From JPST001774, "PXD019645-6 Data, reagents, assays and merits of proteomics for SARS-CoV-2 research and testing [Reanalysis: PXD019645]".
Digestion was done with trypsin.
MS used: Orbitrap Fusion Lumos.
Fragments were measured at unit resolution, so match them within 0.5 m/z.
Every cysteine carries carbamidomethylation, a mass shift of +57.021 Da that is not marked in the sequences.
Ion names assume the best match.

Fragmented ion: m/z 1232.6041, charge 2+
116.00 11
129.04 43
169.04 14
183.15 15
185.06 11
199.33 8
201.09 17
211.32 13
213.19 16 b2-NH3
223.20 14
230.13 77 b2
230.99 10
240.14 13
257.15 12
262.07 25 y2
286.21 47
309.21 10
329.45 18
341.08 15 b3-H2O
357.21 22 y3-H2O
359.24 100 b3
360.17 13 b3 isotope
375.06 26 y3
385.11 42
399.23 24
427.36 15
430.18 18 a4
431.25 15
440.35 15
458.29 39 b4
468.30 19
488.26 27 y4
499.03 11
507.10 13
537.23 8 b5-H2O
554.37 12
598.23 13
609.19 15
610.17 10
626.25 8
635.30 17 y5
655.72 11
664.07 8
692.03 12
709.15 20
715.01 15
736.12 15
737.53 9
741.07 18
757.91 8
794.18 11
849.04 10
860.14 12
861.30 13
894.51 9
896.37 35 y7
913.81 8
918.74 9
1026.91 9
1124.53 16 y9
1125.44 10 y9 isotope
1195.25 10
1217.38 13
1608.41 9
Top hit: TKEVPDGENLEQDLCTFLISR (99%)
Monoisotopic mass: 2463.1952 Da | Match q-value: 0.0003 | Observed mass: 2463.194 Da | Residues the ladder does not order: T1-K2, P5-Q12, D13-L14, C15-T16, S20-R21